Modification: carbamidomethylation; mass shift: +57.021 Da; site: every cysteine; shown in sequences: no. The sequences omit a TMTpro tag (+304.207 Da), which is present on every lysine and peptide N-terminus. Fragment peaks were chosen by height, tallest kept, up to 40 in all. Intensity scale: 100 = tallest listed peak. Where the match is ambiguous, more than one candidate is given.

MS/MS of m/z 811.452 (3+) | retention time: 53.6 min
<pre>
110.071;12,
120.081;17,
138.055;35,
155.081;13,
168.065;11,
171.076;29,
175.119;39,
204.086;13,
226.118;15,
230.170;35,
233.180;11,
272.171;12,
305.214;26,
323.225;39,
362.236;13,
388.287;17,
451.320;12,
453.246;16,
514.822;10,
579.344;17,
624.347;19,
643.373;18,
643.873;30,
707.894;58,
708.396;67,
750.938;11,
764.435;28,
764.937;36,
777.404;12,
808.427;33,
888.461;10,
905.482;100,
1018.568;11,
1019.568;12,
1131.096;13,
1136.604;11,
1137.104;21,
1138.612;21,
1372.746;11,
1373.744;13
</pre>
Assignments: 175.119 -> y1 | 272.171 -> y2 | 305.214 -> whole tag | 453.246 -> y9++ | 514.822 -> b3++ | 579.344 -> b4++ | 624.347 -> y6 | 643.373 -> b5++ | 707.894 -> b6++ | 708.396 -> b6++ iso1 | 764.435 -> b7++ | 764.937 -> b7++ iso1 | 808.427 -> y8 | 888.461 -> y9-NH3 | 905.482 -> y9 | 1018.568 -> y10 | 1019.568 -> y10 iso1
Rank 1: KYQEQELPPSPPSAPR
Estimated confidence: 0.99
Close rivals: -
Modified residues: only the fixed ones
From protein: Ras-related protein R-Ras (RRAS, P10301)
Protein positions: 192-207
Protein's organism: Homo sapiens

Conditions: Sample source (organism): Homo sapiens. Digestion was done with trypsin. Measured on Orbitrap Exploris 480 (HCD).